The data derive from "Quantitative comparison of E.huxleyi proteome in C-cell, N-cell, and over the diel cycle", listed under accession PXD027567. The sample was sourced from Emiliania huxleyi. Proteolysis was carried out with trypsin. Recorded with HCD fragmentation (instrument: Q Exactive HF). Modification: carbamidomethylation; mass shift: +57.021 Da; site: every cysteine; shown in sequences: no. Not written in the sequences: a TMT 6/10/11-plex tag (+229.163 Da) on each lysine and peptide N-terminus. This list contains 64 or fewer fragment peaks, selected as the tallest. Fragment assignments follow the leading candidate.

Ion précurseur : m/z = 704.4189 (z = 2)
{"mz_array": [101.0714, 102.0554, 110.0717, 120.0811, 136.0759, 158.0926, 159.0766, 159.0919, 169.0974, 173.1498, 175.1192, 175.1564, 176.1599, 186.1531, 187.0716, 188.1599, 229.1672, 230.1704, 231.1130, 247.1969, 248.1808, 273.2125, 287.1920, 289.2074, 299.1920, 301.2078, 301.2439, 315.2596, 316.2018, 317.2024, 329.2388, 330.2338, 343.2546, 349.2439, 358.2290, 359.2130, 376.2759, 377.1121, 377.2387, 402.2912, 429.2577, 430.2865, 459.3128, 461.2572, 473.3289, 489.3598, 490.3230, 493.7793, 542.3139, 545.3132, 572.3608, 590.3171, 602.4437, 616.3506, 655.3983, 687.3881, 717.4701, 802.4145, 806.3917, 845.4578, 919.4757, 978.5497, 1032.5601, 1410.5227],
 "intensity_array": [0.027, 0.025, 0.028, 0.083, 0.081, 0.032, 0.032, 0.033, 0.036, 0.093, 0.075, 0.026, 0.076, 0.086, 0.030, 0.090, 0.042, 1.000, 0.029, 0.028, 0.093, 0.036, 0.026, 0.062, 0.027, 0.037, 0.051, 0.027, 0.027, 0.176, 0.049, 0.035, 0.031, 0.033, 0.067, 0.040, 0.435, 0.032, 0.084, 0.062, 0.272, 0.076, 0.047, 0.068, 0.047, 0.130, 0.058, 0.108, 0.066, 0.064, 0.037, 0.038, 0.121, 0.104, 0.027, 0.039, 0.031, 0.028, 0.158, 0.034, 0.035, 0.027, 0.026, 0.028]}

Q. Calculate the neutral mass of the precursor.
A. Take the m/z, subtract 1.00728, multiply what remains by 2, and you get 1406.823 Da.

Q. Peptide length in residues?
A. Length: 8 residues.

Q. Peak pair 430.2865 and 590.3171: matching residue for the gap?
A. The spacing comes out at 160.0306. That corresponds to cysteine (C) with carbamidomethylation, residue mass 160.0306.

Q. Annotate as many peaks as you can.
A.
- whole tag, 230.1704
- a1, 289.2074
- b1, 317.2024
- y1, 376.2759
- int CTD, 377.1121
- a2, 402.2912
- b2, 430.2865
- y2, 489.3598
- b3, 590.3171
- y3, 602.4437
- y4, 717.4701
- b5, 806.3917
- b6, 919.4757
- y6, 978.5497
- b7, 1032.5601

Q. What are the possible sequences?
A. SICTDILK
Assignment confidence: secure, 99%

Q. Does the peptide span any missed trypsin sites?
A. Missed cleavages: none.